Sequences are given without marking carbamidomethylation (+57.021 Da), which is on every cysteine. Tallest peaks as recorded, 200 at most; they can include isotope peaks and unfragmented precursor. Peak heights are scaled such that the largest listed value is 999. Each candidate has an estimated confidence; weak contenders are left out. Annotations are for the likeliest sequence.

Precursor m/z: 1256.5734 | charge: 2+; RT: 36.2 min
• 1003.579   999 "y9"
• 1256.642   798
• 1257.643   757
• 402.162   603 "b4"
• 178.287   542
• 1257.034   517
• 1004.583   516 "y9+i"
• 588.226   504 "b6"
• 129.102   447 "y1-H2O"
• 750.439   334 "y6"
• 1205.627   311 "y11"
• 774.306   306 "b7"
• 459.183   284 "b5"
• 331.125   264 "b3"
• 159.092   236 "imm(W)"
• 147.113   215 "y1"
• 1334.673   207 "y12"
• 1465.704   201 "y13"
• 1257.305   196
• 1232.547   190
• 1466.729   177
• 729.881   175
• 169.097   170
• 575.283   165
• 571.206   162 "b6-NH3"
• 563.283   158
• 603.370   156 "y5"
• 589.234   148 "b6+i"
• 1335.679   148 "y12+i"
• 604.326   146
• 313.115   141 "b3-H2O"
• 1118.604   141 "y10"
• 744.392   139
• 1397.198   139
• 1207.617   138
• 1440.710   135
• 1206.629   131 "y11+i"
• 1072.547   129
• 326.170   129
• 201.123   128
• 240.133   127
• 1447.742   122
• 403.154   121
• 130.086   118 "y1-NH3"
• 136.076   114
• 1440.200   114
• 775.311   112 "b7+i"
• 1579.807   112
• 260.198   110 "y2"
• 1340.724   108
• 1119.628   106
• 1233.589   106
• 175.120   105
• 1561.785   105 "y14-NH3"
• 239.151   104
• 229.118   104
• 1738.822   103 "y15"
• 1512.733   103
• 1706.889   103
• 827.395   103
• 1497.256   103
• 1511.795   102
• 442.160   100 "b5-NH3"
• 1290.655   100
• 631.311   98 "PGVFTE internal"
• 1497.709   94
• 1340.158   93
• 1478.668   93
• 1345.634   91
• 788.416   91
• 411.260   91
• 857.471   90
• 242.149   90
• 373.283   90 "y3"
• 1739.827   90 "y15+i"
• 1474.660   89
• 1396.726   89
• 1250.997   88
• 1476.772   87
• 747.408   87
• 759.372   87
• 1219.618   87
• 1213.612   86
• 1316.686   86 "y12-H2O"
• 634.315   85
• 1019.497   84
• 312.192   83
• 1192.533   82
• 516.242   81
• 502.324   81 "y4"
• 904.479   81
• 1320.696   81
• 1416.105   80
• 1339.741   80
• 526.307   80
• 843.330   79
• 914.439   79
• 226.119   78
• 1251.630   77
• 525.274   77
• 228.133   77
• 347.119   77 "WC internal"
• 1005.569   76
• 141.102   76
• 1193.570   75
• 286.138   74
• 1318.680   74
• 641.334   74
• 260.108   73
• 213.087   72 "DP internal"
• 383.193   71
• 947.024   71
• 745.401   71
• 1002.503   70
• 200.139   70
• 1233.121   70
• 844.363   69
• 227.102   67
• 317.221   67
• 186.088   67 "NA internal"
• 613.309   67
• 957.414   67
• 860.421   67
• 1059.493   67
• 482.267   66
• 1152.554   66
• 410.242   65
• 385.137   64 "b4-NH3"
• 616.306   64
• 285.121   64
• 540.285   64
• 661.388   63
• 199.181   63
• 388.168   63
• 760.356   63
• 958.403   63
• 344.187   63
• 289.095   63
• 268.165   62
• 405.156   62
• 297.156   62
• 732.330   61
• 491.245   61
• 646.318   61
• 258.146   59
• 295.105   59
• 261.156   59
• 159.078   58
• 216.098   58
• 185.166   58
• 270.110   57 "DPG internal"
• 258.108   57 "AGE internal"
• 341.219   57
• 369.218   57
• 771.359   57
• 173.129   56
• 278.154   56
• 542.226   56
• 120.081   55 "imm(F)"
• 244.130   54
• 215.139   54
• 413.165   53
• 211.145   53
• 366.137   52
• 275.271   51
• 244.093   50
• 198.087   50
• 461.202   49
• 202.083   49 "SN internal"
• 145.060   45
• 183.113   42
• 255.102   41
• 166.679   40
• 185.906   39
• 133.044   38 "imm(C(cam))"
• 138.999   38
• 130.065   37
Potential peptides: {"(+42.01)-SSNAGEWCLMESDPGVFTELIK": 0.99}
Modified residues: acetylation on the N-terminus | Chemical formula: C109H166N26O38S2 | Monoisotopic mass: 2511.1298 Da | Intensity explained: 37% | Bonds covered: 16 of 21 | Species: Mus musculus | Order not fixed by the main ion series: S1-N3, C8-L9, P14-V16

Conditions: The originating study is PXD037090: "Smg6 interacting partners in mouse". Species of origin: Mus musculus. The sample: material: chromatoid body from testis; genotype: Smg6 germ-cell conditional knockout (Ngn3-Cre); extract: DDX4 immunoprecipitation (chromatoid body isolation). Proteolysis: trypsin. Fragmentation: HCD; instrument: LTQ Orbitrap Elite.